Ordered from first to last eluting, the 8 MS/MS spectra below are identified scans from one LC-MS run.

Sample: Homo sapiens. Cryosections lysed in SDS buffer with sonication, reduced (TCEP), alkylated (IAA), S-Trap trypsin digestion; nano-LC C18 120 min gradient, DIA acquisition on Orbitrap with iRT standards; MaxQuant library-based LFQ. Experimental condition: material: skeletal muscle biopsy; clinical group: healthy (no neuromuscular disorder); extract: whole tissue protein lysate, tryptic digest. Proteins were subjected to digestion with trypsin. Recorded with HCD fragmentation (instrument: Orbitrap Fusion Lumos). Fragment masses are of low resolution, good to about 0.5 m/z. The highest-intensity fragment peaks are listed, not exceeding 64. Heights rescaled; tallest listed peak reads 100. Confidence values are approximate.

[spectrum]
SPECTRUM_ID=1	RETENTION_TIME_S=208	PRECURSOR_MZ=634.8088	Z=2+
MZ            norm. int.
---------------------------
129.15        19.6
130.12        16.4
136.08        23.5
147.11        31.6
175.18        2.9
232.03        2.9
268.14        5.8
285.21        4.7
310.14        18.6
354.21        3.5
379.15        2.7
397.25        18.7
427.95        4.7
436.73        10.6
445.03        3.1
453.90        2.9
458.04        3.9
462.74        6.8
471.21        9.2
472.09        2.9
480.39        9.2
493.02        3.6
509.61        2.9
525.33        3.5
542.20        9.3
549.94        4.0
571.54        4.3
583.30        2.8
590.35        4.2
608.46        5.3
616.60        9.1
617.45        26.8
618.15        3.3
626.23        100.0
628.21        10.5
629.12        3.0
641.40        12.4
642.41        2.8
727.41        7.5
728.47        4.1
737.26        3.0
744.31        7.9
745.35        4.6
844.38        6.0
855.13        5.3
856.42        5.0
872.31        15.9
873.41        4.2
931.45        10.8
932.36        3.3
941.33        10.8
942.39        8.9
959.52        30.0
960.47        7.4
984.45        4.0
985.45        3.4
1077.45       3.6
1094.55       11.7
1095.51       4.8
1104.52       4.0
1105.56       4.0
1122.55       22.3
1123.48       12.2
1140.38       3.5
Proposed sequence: QRQEVCQSYK
ID confidence: high, 85%
Peak labels: [(129.15, "y1-H2O"), (136.08, "imm Y"), (147.11, "y1"), (268.14, "b2-NH3"), (285.21, "b2"), (310.14, "y2"), (379.15, "y3-H2O"), (397.25, "y3"), (436.73, "b7++"), (480.39, "b8++"), (542.20, "b4"), (626.23, "precursor-H2O++"), (628.21, "y5"), (629.12, "y5 13C"), (641.40, "b5"), (642.41, "b5 13C"), (744.31, "b6"), (745.35, "b6 13C"), (844.38, "a7"), (856.42, "y7"), (872.31, "b7"), (873.41, "b7 13C"), (931.45, "a8"), (941.33, "b8-H2O"), (959.52, "b8"), (960.47, "b8 13C"), (984.45, "y8"), (1094.55, "a9"), (1104.52, "b9-H2O"), (1105.56, "b9-NH3"), (1122.55, "b9"), (1123.48, "b9 13C")]

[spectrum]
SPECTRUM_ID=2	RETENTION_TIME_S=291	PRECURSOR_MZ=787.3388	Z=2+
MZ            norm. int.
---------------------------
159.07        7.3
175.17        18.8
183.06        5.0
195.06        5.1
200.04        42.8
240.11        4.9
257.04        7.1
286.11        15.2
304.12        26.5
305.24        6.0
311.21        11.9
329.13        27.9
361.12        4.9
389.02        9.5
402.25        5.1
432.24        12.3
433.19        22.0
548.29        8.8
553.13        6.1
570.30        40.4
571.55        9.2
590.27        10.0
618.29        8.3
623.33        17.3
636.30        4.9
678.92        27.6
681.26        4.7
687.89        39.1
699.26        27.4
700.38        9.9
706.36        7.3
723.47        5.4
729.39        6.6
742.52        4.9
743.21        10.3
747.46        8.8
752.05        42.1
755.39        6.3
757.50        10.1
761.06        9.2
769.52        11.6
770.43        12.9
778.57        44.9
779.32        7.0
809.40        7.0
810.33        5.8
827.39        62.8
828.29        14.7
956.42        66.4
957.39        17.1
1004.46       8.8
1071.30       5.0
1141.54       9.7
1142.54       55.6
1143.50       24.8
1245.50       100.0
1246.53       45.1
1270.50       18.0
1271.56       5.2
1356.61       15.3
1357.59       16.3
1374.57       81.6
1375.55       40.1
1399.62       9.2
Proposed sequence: AKECWEQEHEER
ID confidence: high, 90%
Peak labels: [(159.07, "imm W"), (175.17, "y1"), (183.06, "b2-NH3"), (200.04, "b2"), (286.11, "y2-H2O"), (304.12, "y2"), (311.21, "b3-H2O"), (329.13, "b3"), (432.24, "b4"), (433.19, "y3"), (553.13, "y4-NH3"), (570.30, "y4"), (590.27, "a5"), (618.29, "b5"), (623.33, "y9++"), (678.92, "y10-H2O++"), (681.26, "y5-H2O"), (687.89, "y10++"), (699.26, "y5"), (700.38, "y5 13C"), (729.39, "b6-H2O"), (747.46, "b6"), (752.05, "y11++"), (778.57, "precursor-H2O++"), (809.40, "y6-H2O"), (827.39, "y6"), (828.29, "y6 13C"), (956.42, "y7"), (957.39, "y7 13C"), (1004.46, "b8"), (1141.54, "b9"), (1142.54, "y8"), (1143.50, "y8 13C"), (1245.50, "y9"), (1246.53, "y9 13C"), (1270.50, "b10"), (1271.56, "b10 13C"), (1356.61, "y10-H2O"), (1357.59, "y10-NH3"), (1374.57, "y10"), (1375.55, "y10 13C"), (1399.62, "b11")]

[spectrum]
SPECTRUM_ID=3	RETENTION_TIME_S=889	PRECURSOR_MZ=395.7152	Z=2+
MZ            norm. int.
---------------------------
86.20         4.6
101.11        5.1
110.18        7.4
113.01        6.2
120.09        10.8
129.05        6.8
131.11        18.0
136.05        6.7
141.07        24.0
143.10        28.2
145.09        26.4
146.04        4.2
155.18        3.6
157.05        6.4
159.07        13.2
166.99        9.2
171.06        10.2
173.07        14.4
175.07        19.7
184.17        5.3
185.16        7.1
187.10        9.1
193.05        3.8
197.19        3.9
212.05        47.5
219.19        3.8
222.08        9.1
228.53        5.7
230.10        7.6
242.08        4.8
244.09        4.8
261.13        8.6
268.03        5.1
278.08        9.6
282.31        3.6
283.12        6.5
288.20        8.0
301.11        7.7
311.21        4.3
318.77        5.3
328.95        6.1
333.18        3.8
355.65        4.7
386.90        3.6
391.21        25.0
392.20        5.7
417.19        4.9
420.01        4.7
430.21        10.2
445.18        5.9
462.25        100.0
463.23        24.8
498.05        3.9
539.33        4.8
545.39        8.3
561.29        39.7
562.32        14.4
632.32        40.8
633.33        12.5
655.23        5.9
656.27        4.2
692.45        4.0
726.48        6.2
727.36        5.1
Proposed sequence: GTAVAICR
ID confidence: high, 90%
Peak labels: [(86.20, "imm L/I"), (131.11, "a2"), (141.07, "b2-H2O"), (157.05, "y1-H2O"), (159.07, "b2"), (175.07, "y1"), (212.05, "b3-H2O"), (230.10, "b3"), (261.13, "y2-NH3"), (278.08, "y2"), (311.21, "b4-H2O"), (391.21, "y3"), (392.20, "y3 13C"), (445.18, "y4-NH3"), (462.25, "y4"), (463.23, "y4 13C"), (561.29, "y5"), (562.32, "y5 13C"), (632.32, "y6"), (633.33, "y6 13C")]

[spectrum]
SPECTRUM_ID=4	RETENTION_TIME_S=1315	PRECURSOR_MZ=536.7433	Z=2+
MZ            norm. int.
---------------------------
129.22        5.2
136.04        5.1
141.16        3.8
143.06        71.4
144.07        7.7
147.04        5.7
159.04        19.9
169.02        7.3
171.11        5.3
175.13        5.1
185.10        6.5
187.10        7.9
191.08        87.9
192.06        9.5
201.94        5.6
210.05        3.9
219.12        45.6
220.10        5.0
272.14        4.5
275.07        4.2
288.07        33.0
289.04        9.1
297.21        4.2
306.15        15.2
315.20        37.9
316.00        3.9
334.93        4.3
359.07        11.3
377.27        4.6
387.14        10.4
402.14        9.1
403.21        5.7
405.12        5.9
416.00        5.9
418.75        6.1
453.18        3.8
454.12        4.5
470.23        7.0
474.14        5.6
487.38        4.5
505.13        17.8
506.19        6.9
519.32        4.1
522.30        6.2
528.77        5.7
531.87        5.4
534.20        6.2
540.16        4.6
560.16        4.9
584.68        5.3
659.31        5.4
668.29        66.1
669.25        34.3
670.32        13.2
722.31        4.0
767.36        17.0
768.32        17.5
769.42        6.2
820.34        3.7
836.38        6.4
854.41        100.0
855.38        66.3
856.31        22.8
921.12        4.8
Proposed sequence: SMSVYCSPAK
ID confidence: high, 90%
Peak labels: [(136.04, "imm Y"), (147.04, "y1"), (191.08, "a2"), (219.12, "b2"), (288.07, "b3-H2O"), (297.21, "y3-H2O"), (306.15, "b3"), (315.20, "y3"), (377.27, "a4"), (387.14, "b4-H2O"), (402.14, "y4"), (405.12, "b4"), (505.13, "y5"), (506.19, "y5 13C"), (668.29, "y6"), (669.25, "y6 13C"), (767.36, "y7"), (836.38, "y8-H2O"), (854.41, "y8")]

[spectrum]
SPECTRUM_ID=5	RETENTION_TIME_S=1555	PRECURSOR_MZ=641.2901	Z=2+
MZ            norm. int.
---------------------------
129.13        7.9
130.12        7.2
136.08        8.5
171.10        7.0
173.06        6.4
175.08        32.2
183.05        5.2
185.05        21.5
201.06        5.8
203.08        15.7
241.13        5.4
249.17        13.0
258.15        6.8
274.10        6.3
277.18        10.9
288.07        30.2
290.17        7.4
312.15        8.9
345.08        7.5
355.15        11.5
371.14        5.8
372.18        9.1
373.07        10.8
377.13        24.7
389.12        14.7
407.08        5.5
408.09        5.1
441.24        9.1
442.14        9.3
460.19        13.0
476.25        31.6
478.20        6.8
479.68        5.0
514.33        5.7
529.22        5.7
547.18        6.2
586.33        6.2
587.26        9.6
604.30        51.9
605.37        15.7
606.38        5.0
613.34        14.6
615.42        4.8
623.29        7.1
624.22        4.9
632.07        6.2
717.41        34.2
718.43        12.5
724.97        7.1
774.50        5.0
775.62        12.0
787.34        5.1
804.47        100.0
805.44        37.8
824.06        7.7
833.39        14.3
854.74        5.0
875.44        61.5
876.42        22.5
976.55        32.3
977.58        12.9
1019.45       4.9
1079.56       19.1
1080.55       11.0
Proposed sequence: DSCTASLQVSDR
ID confidence: high, 90%
Peak labels: [(175.08, "y1 or a2"), (185.05, "b2-H2O"), (203.08, "b2"), (288.07, "b3-H2O"), (290.17, "y2"), (377.13, "y3"), (389.12, "b4-H2O"), (407.08, "b4"), (460.19, "b5-H2O"), (476.25, "y4"), (478.20, "b5"), (547.18, "b6-H2O"), (586.33, "y5-H2O"), (587.26, "y5-NH3"), (604.30, "y5"), (605.37, "y5 13C"), (717.41, "y6"), (718.43, "y6 13C"), (787.34, "y7-NH3"), (804.47, "y7"), (805.44, "y7 13C"), (875.44, "y8"), (876.42, "y8 13C"), (976.55, "y9"), (977.58, "y9 13C"), (1079.56, "y10"), (1080.55, "y10 13C")]

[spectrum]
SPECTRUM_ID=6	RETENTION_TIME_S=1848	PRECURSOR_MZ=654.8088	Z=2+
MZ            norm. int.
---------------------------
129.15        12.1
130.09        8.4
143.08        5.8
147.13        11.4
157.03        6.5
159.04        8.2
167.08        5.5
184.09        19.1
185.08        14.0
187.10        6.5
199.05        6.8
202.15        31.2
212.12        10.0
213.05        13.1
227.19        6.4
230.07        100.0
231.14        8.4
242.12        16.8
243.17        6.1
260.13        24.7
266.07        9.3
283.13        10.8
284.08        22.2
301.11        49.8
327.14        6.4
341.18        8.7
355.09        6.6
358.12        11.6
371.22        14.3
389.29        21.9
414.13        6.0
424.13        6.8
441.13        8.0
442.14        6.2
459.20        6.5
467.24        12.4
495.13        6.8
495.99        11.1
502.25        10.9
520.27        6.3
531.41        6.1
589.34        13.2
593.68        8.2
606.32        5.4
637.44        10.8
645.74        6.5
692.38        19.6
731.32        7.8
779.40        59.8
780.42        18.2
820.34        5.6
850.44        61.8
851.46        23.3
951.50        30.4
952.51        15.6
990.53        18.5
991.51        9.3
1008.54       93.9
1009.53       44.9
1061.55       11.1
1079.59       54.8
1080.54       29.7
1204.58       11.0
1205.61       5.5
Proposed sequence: NDAGTASCSIELK
ID confidence: high, 90%
Peak labels: [(129.15, "y1-H2O"), (147.13, "y1"), (202.15, "a2"), (212.12, "b2-H2O"), (213.05, "b2-NH3"), (230.07, "b2"), (242.12, "y2-H2O"), (260.13, "y2"), (283.13, "b3-H2O"), (284.08, "b3-NH3"), (301.11, "b3"), (341.18, "b4-NH3"), (358.12, "b4"), (371.22, "y3-H2O"), (389.29, "y3"), (441.13, "b5-H2O"), (459.20, "b5"), (467.24, "y9-H2O++"), (502.25, "y4"), (531.41, "y11-H2O++"), (589.34, "y5"), (645.74, "precursor-H2O++"), (692.38, "y6"), (779.40, "y7"), (780.42, "y7 13C"), (850.44, "y8"), (851.46, "y8 13C"), (951.50, "y9"), (952.51, "y9 13C"), (990.53, "y10-H2O"), (1008.54, "y10"), (1009.53, "y10 13C"), (1061.55, "y11-H2O"), (1079.59, "y11"), (1080.54, "y11 13C")]

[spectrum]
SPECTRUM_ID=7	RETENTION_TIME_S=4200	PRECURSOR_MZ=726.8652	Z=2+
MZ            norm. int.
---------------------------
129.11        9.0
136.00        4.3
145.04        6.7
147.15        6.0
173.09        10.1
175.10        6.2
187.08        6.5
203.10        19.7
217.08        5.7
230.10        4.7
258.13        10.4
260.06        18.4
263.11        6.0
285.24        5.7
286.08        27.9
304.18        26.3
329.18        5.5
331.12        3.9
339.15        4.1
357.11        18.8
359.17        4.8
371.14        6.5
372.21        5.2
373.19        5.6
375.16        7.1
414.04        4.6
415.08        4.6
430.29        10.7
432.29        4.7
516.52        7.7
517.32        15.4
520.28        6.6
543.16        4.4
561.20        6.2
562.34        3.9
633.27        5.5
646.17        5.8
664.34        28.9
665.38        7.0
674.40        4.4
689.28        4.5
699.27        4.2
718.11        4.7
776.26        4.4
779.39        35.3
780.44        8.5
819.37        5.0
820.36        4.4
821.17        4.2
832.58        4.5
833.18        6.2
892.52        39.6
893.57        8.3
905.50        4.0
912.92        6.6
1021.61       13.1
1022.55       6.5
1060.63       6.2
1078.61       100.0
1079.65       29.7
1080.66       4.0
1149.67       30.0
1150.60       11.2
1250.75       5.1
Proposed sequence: SDTAGELDFSGLLK
ID confidence: very high, 99%
Peak labels: [(129.11, "y1-H2O"), (147.15, "y1"), (175.10, "a2"), (203.10, "b2"), (260.06, "y2"), (286.08, "b3-H2O"), (304.18, "b3"), (357.11, "b4-H2O"), (373.19, "y3"), (375.16, "b4"), (430.29, "y4"), (432.29, "b5"), (517.32, "y5"), (543.16, "b6-H2O"), (561.20, "b6"), (664.34, "y6"), (665.38, "y6 13C"), (674.40, "b7"), (779.39, "y7"), (780.44, "y7 13C"), (892.52, "y8"), (893.57, "y8 13C"), (1021.61, "y9"), (1022.55, "y9 13C"), (1060.63, "y10-H2O"), (1078.61, "y10"), (1079.65, "y10 13C"), (1149.67, "y11"), (1150.60, "y11 13C"), (1250.75, "y12")]

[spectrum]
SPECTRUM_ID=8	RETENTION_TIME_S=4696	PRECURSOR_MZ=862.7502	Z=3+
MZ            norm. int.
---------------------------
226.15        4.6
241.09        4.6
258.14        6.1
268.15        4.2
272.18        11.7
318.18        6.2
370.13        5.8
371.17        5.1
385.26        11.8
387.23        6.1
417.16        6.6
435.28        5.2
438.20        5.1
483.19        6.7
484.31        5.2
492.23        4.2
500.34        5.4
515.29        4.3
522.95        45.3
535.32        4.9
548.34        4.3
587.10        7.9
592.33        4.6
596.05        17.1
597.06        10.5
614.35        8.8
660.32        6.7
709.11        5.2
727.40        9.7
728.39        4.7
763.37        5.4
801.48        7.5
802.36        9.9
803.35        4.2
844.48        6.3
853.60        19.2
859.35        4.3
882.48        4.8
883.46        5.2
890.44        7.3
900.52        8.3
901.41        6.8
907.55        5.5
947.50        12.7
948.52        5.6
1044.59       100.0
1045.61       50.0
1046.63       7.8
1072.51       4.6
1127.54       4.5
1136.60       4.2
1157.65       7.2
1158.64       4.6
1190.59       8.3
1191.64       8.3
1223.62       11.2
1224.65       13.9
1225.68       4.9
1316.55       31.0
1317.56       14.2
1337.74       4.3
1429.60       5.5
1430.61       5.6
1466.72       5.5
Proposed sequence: TGAGEVNGDVGDEDLLPGYLNDIPR
ID confidence: very high, 99%
Peak labels: [(272.18, "y2"), (385.26, "y3"), (500.34, "y4"), (515.29, "b6"), (522.95, "y9++"), (592.33, "b13-H2O++"), (614.35, "y5"), (727.40, "y6"), (728.39, "y6 13C"), (801.48, "b9"), (882.48, "b10-H2O"), (883.46, "b10-NH3"), (890.44, "y7"), (900.52, "b10"), (947.50, "y8"), (948.52, "y8 13C"), (1044.59, "y9"), (1045.61, "y9 13C"), (1072.51, "b12"), (1157.65, "y10"), (1158.64, "y10 13C"), (1316.55, "b14"), (1317.56, "b14 13C"), (1429.60, "b15"), (1430.61, "b15 13C")]